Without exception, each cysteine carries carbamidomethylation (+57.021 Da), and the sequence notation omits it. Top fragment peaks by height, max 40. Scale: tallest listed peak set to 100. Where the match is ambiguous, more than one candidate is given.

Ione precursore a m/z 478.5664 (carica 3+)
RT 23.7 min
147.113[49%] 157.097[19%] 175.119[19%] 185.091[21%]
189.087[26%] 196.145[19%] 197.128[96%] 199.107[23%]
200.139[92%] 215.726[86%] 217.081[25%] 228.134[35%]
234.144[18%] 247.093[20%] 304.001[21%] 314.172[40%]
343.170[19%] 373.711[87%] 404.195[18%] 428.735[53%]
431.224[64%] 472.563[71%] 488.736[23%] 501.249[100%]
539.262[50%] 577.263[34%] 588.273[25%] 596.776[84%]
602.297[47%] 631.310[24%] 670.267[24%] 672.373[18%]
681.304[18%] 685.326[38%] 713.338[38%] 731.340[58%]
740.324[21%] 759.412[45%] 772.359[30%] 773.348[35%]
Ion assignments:
147.113 y(1) +K
234.144 y(2) +S
373.711 y(6) 2+
431.224 y(7) 2+ +N[Deamidated]
488.736 y(8) 2+ +D
539.262 y(9) 2+ +T
596.776 y(10) 2+ +D
670.267 b(6)-H2O
472.563 parent-H2O 3+
Best hit: QIDTDN[Deamidated]DRQLSK, probability 90%; or QIDTDNDRQ[Deamidated]LSK, probability 5%
Modified residues: deamidation on N6 | Formula: C57H96N18O25 | Intensity explained: 29% | Bond coverage: 7 of 11 | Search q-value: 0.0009 | Observed mass: 1432.677 Da | Order taken from the database: Q1-I2, D7-L10

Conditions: Sample from Bos taurus. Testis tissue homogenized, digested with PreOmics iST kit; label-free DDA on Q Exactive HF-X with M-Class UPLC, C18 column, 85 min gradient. Sample conditions: material: testes parenchyma. Enzyme: trypsin. Fragmentation mode: HCD.